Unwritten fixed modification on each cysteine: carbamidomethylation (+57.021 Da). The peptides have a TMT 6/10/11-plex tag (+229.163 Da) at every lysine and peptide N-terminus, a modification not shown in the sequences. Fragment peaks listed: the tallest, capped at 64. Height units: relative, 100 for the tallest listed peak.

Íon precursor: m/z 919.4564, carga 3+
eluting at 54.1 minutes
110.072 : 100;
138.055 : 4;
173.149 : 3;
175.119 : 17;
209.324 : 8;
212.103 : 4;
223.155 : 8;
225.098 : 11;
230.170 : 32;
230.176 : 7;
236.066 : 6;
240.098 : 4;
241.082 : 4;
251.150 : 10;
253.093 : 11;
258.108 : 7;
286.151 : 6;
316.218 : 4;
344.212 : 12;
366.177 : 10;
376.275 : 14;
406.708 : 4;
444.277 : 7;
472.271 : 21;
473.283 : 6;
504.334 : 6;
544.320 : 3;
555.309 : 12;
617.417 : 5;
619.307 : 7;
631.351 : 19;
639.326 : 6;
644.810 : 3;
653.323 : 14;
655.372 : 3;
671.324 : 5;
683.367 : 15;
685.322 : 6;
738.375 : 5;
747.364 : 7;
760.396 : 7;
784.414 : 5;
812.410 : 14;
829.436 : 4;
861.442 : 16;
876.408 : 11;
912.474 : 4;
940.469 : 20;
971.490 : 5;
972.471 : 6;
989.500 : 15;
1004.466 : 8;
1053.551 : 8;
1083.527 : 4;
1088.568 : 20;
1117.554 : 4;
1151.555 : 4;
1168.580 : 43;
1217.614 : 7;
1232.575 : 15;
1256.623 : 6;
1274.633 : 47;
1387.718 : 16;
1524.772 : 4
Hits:
1. NQM(ox)QEQLDHLGEVQTESAGIQR, probability 0.99
Elemental formula: C110[13C]4H187N34[15N]O42S | Theoretical neutral mass: 2755.3398 Da | Mass error: +2.7 ppm | Source protein: Pleckstrin homology domain-containing family A member 5 (PLEKHA5, Q9HAU0) | Protein positions: 734-755 | Order taken from the database: G19-Q21
Fragment annotation:
m/z 110.072: imm(H)
m/z 175.119: y1
m/z 223.155: internal HL-28
m/z 225.098: internal DH-28
m/z 230.170: tag ion
m/z 240.098: internal QE-18
m/z 251.150: internal HL
m/z 253.093: internal DH
m/z 258.108: internal QE
m/z 286.151: y2-17
m/z 316.218: a1
m/z 344.212: b1
m/z 366.177: internal LDH
m/z 444.277: a2
m/z 472.271: b2
m/z 473.283: y4
m/z 544.320: y5
m/z 555.309: b3-64
m/z 619.307: b3
m/z 631.351: y6
m/z 683.367: b4-64
m/z 685.322: b9^2
m/z 747.364: b4
m/z 760.396: y7
m/z 812.410: b5-64
m/z 861.442: y8
m/z 876.408: b5
m/z 940.469: b6-64
m/z 971.490: y9-18
m/z 972.471: y9-17
m/z 989.500: y9
m/z 1004.466: b6
m/z 1053.551: b7-64
m/z 1088.568: y10
m/z 1117.554: b7
m/z 1168.580: b8-64
m/z 1217.614: y11
m/z 1232.575: b8
m/z 1256.623: y12-18
m/z 1274.633: y12
m/z 1387.718: y13
m/z 1524.772: y14

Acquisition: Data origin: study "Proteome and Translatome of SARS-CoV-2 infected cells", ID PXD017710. Taxonomy: Homo sapiens. Digest: trypsin. Instrument = Q Exactive HF; fragmentation = HCD.